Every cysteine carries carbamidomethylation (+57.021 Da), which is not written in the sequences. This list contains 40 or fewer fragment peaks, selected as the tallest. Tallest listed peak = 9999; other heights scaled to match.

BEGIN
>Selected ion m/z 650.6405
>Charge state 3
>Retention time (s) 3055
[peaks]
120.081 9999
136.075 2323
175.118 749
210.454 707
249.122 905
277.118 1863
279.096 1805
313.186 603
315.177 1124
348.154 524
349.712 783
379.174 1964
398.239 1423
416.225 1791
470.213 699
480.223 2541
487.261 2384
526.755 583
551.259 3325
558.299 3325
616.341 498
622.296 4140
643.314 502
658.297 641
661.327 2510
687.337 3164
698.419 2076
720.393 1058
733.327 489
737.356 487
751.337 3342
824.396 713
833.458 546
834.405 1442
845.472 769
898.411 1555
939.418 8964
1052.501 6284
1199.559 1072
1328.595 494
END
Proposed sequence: EREFVYDLFEAATGM(+15.99)R
Confidence in the match: firm
Other contenders: none in contention
Molecular formula: C86H128N22O28S
Calculated monoisotopic mass: 1948.8989 Da
Precursor error: +0.4 ppm
Share of listed intensity explained: 87%
Bond coverage: 10 of 15
Protein: NAD(P)H-quinone oxidoreductase subunit H, chloroplastic (ndhH, P56753)
Taxon: Arabidopsis thaliana
Observed mass: 1948.900 Da
Ions assigned: 175.118 = y1, 379.174 = y3, 480.223 = y4, 551.259 = y5, 622.296 = y6, 751.337 = y7, 898.411 = y8, 661.327 = b5, 824.396 = b6, 939.418 = b7, 470.213 = b7++, 1052.501 = b8, 526.755 = b8++, 1199.559 = b9, 315.177 = y3-CH4SO, 416.225 = y4-CH4SO, 487.261 = y5-CH4SO, 558.299 = y6-CH4SO, 687.337 = y7-CH4SO, 733.327 = y7-H2O, 834.405 = y8-CH4SO, 643.314 = b5-H2O, 249.122 = int. EF-CO, 277.118 = int. EF, 279.096 = int. YD, 348.154 = int. FEA, 120.081 = Imm-F, 136.075 = Imm-Y

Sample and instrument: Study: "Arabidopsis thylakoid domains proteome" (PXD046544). Sampled organism(s): Arabidopsis thaliana. Recorded for this sample: strain: Col-0; genotype: wild type; material: thylakoid stroma lamellae fraction. The enzyme used for digestion was trypsin. How were the spectra acquired? On Q Exactive, using HCD.